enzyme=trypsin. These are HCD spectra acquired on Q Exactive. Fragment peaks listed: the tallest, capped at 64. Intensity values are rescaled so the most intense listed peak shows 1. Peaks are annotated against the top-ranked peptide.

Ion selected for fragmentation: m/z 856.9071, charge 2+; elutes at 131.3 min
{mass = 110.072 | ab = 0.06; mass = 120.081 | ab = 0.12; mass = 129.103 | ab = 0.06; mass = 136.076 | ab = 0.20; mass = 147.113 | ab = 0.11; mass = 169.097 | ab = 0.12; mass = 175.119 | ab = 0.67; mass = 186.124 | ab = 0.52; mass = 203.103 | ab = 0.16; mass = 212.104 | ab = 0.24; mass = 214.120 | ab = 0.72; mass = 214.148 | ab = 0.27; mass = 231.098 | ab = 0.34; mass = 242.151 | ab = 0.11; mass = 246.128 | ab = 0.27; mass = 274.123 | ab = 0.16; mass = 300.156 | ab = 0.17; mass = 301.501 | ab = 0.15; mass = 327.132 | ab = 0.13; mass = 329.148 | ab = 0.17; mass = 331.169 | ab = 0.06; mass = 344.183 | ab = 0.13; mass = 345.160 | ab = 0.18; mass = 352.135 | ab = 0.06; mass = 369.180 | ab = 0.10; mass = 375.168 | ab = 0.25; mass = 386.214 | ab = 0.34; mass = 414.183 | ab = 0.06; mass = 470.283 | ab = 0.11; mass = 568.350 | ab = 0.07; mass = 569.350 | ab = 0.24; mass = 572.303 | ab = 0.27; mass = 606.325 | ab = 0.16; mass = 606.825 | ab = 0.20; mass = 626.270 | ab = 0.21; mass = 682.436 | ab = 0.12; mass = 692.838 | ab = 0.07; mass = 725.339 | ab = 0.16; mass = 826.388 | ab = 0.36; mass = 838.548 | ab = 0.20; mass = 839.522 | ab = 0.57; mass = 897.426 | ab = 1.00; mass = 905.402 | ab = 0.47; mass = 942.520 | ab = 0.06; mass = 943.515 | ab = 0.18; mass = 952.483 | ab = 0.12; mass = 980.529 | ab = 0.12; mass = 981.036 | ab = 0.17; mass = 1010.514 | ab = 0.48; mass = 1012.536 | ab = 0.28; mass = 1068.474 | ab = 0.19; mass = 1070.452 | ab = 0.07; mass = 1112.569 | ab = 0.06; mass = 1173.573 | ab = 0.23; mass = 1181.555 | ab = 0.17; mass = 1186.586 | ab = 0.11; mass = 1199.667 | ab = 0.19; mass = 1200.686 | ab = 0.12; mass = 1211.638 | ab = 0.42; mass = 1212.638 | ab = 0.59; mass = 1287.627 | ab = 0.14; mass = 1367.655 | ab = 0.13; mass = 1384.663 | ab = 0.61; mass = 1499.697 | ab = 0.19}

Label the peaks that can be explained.
175.119 (y1), 626.270 (y5), 725.339 (y6), 826.388 (y7), 897.426 (y8), 1010.514 (y9), 1173.573 (y10), 1287.627 (y11), 1384.663 (y12), 692.838 (y12(2+)), 1499.697 (y13), 214.120 (b2), 329.148 (b3), 1367.655 (y12-NH3), 186.124 (a2), 212.104 (int. PN), 327.132 (int. DPN), 375.168 (int. PNY), 120.081 (immonium F), 136.076 (immonium Y)

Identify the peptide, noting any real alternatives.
{"NVDPNYIATVC[Carbamidomethyl]GSFR": 0.99}

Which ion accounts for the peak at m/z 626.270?
m/z 626.270 = y5; the last 5 residues (CGSFR), charge 1+.